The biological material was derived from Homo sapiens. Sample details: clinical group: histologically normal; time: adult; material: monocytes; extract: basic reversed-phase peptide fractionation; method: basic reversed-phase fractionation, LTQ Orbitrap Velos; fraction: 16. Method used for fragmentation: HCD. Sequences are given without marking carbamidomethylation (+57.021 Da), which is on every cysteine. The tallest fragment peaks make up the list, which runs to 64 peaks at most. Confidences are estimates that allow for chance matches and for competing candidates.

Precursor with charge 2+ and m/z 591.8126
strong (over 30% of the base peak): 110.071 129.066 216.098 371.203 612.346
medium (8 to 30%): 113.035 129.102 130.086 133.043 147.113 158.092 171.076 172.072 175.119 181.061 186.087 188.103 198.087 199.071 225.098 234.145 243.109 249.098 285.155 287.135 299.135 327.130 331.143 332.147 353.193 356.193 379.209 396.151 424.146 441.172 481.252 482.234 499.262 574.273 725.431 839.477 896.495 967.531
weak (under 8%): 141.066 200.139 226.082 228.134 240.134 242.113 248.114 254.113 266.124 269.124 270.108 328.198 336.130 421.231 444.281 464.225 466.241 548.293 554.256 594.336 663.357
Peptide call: TNAGNILQHSK
Estimated probability: 0.99
Formula: C49H83N17O17; Explained intensity: 77%; Cleavages seen: 9 of 10; Source protein: Haloacid dehalogenase-like hydrolase domain-containing 5 (HDHD5, Q9BXW7); Residues: 89-99; Taxon: Homo sapiens
Peaks accounted for: 147.113 y1+; 234.145 y2+; 371.203 y3+; 499.262 y4+; 612.346 y5+; 725.431 y6+; 839.477 y7+; 896.495 y8+; 967.531 y9+; 216.098 b2+; 287.135 b3+; 129.102 y1-H2O+; 130.086 y1-NH3+; 353.193 y3-H2O+; 481.252 y4-H2O+; 482.234 y4-NH3+; 594.336 y5-H2O+; 198.087 b2-H2O+; 199.071 b2-NH3+; 269.124 b3-H2O+; 270.108 b3-NH3+; 327.130 b4-NH3+; 441.172 b5-NH3+; 554.256 b6-NH3+; 466.241 b9-H2O++; 188.103 a2+; 129.066 AG internal; 158.092 NA-CO internal; 172.072 GN internal; 186.087 NA internal; 200.139 NI-CO internal; 225.098 HS internal; 228.134 NI internal; 243.109 NAG internal; 266.124 QH internal; 285.155 GNI internal; 356.193 AGNI internal; 379.209 LQH internal; 110.071 H immonium